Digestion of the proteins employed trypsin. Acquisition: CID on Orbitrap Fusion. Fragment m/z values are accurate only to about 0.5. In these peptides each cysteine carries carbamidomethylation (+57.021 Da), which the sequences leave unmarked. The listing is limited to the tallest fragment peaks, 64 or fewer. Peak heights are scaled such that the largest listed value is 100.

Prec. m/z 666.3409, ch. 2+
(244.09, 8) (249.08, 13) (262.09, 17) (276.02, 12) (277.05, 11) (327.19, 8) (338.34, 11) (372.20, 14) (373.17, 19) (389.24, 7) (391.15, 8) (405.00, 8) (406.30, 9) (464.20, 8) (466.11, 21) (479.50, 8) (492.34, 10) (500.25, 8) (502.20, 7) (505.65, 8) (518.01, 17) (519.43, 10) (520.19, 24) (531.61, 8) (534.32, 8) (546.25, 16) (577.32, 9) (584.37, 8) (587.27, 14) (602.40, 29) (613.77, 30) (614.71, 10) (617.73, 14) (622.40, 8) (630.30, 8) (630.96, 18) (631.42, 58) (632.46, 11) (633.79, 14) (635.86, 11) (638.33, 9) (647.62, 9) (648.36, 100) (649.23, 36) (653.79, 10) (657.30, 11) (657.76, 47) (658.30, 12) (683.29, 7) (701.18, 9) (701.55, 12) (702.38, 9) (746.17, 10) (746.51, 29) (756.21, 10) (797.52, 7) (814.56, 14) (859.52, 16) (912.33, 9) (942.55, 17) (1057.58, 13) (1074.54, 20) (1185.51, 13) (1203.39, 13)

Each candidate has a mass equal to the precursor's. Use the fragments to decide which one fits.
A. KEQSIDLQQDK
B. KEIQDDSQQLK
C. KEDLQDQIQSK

Candidate A: KEQSIDLQQDK. Number of matched b and y ions: 12 for A, 5 for B and 6 for C.

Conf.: very strong
What each peak is:
631.42	y5
657.76	parent-H2O²⁺
602.40	y10²⁺
746.51	y6
1074.54	y9
373.17	y3-NH3
518.01	y4
942.55	b8
262.09	y2
859.52	y7
372.20	y3-H2O
814.56	b7
1057.58	y9-NH3
1203.39	y10
1185.51	b10
632.46	y5+i
701.18	b6
244.09	y2-H2O
500.25	y4-H2O
683.29	b6-H2O
797.52	b7-NH3